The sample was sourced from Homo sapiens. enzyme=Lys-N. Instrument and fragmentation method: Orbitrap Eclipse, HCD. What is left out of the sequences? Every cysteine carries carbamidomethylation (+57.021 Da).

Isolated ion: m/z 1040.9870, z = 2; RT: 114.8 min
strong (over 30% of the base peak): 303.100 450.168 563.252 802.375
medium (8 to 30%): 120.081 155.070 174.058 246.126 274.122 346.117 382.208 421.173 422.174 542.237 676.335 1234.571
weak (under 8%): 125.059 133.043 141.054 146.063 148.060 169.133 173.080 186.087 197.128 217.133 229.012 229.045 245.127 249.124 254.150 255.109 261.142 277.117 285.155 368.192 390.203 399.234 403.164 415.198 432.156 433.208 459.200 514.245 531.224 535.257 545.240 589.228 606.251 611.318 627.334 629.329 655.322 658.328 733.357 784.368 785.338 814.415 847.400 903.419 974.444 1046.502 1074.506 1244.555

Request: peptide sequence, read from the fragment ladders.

The precursor m/z of 1040.9870 at charge 2+ translates to a neutral mass of 2079.959 Da.

y ladder, read from the C-terminal end, beginning with water plus a proton (19.018):
y1 148.060: +129.042 = E
y2 261.142: +113.082 = L/I
y3 421.173: +160.031 = C(+57.02)
y5 606.251: +185.078 = a gap (could be A + N, or G + Q, in either order)
y7 802.375: +196.124 = a gap (could be P + V, in either order)
y8 903.419: +101.044 = T
y ion 1234.571: +331.152 = a gap, left open
How far from the last y ion to MH+? 846.40 = a gap, left open

b ladder (N-terminus first), start = proton (1.007):
b1 174.058: +173.051 = M with the terminal +42.01
b2 303.100: +129.042 = E
b3 450.168: +147.068 = F
b4 563.252: +113.084 = L/I
b5 676.335: +113.083 = L/I
b6 733.357: +57.022 = G
b7 847.400: +114.043 = N

Putting the steps together: [Acetyl]-MEFLLGN[331.152 Da]T[196.124 Da][185.078 Da]CLE. This is not a full sequence. Mass does not tell L from I, so L stands for either.

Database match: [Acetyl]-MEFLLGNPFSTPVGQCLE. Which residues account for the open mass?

PFS accounts for the 331.152 gap (calc. 331.153).
PV accounts for the 196.124 gap (calc. 196.121).
GQ accounts for the 185.078 gap (calc. 185.080).
Calculated mass 2079.965 Da; observed 2079.959 Da.

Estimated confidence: 99%
Labelled peaks:
| m/z | ion |
|---|---|
| 148.060 | y1 +E |
| 261.142 | y2 +L |
| 421.173 | y3 +C |
| 606.251 | y5 +GQ |
| 802.375 | y7 +PV |
| 903.419 | y8 +T |
| 1234.571 | y11 +PFS |
| 174.058 | b1 +[Acetyl]-M |
| 303.100 | b2 +E |
| 450.168 | b3 +F |
| 563.252 | b4 +L |
| 676.335 | b5 +L |
| 733.357 | b6 +G |
| 847.400 | b7 +N |
| 403.164 | y3-H2O |
| 531.224 | y4-H2O |
| 589.228 | y5-NH3 |
| 784.368 | y7-H2O |
| 432.156 | b3-H2O |
| 545.240 | b4-H2O |
| 658.328 | b5-H2O |
| 146.063 | a1 |
| 422.174 | a3 |
| 535.257 | a4 |
| 169.133 | internal PV-CO |
| 186.087 | internal GQ |
| 197.128 | internal PV |
| 217.133 | internal PF-CO |
| 245.127 | internal PF |
| 246.126 | internal CL-CO |
| 249.124 | internal EF-CO |
| 254.150 | internal PVG |
| 274.122 | internal CL |
| 277.117 | internal EF |
| 285.155 | internal LGN |
| 346.117 | internal GQC |
| 382.208 | internal LGNP |
| 390.203 | internal EFL |
| 433.208 | internal PFST |
| 459.200 | internal GQCL |
| 542.237 | internal PVGQC |
| 629.329 | internal PFSTPV |
| 655.322 | internal PVGQCL |
| 120.081 | immonium F |
| 133.043 | immonium C(cam) |